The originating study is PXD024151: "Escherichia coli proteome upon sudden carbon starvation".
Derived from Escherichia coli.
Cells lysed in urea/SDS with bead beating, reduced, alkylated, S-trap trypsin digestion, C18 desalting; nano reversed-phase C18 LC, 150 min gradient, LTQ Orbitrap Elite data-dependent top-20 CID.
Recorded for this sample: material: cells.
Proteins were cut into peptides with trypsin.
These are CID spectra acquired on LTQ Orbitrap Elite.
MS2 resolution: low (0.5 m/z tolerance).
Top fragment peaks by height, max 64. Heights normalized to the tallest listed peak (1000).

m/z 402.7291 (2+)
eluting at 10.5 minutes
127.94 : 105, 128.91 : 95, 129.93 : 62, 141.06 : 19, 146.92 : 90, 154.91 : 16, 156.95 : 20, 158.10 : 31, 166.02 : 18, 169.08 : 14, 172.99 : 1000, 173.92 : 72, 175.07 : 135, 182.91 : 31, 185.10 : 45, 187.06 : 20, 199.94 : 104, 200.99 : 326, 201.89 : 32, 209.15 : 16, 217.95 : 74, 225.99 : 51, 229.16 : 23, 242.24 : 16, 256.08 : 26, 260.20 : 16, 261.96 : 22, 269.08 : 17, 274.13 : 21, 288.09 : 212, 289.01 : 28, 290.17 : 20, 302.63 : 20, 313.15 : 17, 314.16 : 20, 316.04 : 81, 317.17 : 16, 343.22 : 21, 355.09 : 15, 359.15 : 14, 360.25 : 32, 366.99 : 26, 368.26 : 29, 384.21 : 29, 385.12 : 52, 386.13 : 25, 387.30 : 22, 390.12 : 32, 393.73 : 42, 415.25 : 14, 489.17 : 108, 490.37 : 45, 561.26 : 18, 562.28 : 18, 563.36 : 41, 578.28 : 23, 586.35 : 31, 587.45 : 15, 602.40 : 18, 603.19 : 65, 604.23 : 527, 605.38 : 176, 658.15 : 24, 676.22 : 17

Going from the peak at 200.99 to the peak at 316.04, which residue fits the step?
Gap of 115.05 observed, consistent with residue mass 115.03 for aspartate (D).

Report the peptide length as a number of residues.
Peptide length = 7 residues.

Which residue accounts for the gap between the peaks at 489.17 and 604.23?
The peaks are 115.06 apart, matching aspartate (D) with residue mass 115.03.

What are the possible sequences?
#1 SIDVKDK 0.99

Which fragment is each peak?
146.92 y1, 172.99 a2, 182.91 b2-H2O, 200.99 b2, 261.96 y2, 288.09 a3, 316.04 b3, 390.12 y3, 489.17 y4, 490.37 y4 iso1, 604.23 y5, 605.38 y5 iso1, 658.15 b6

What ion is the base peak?
The annotation at m/z 172.99 is a2, which stands for the first 2 residues (SI), charge 1+, minus CO.

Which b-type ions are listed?
b2, b3 and b6.

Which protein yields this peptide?
Galactofuranose-binding protein YtfQ (ytfQ, P39325), residues 113 to 119.

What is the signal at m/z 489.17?
The signal at m/z 489.17 corresponds to y4, namely the last 4 residues (VKDK), charge 1+.